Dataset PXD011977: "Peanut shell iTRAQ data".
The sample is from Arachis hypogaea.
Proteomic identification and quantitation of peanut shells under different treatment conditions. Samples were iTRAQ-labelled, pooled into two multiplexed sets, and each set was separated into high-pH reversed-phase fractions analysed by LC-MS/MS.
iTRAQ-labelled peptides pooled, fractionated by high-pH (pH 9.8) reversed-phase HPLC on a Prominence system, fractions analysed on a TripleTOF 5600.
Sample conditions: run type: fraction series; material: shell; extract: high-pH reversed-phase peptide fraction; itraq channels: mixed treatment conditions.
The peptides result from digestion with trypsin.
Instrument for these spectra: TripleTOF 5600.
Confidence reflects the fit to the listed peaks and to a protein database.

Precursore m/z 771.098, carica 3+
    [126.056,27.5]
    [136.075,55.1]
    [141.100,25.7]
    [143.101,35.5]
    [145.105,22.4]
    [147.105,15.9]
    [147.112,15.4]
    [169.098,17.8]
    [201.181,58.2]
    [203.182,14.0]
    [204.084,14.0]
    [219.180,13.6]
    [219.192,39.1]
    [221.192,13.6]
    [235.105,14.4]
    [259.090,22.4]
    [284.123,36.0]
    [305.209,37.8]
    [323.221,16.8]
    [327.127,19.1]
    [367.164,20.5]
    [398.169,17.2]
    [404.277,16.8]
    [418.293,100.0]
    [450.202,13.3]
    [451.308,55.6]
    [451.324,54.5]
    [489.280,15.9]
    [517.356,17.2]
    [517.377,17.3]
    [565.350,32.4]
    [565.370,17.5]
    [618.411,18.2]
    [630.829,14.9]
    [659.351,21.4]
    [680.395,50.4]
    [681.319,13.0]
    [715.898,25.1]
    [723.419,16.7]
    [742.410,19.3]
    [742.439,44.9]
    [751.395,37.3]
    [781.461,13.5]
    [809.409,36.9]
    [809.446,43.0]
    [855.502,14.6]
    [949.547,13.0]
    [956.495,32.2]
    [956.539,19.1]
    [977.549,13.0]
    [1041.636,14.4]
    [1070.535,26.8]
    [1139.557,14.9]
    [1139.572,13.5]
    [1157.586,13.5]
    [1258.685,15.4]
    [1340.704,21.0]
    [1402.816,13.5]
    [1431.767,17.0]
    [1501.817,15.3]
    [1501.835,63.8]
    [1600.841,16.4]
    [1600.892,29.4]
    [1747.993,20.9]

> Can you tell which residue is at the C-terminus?
K = lysine.

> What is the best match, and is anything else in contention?
(+304.21)-IFDEFNSLSVIYQK(+304.21)
Assignment confidence: 99%

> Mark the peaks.
136.075	imm(Y)
418.293	b1
451.324	y1
565.370	b2
680.395	b3
742.439	y3
809.446	b4
956.495	b5
1041.636	y6
1070.535	b6
1139.572	b7-H2O
1157.586	b7